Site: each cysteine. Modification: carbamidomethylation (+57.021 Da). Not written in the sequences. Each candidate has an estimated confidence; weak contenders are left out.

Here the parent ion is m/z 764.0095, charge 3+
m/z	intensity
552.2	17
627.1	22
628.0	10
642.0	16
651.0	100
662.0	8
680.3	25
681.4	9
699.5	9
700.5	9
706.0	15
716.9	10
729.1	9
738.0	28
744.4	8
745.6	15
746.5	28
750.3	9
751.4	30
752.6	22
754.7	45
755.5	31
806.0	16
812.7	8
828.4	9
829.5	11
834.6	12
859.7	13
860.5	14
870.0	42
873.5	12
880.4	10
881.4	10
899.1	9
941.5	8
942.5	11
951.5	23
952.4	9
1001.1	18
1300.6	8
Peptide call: VCNVVTAEMENYEAGAYVDR, probability 90%
Molecular formula: C96H148N26O35S2
Calculated mass: 2289.0042 Da
Precursor mass error: +1.1 ppm
Share of listed intensity explained: 36%
Bond coverage: 9 of 19
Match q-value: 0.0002
Order taken from the database: V1-A7, M9-Y12, D19-R20
Marked peaks: y4 (552.2), y6 (680.3), y7 (751.4), y8 (880.4), b7 (744.4), b8 (873.5), b12++ (706.0), b14++ (806.0), b15++ (834.6), b16++ (870.0), b17++ (951.5), b18++ (1001.1), y12-H2O++ (700.5), b17-H2O++ (942.5), y6 M+1 (681.4)

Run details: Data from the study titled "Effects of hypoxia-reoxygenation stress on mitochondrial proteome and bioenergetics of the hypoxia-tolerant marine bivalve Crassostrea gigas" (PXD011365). Species: Magallana gigas. Experimental condition: material: gill mitochondria; extract: phosphoprotein-enriched mitochondrial proteins. Peptides were produced with trypsin as the protease. Low-resolution MS/MS; allow 0.5 m/z on fragment masses.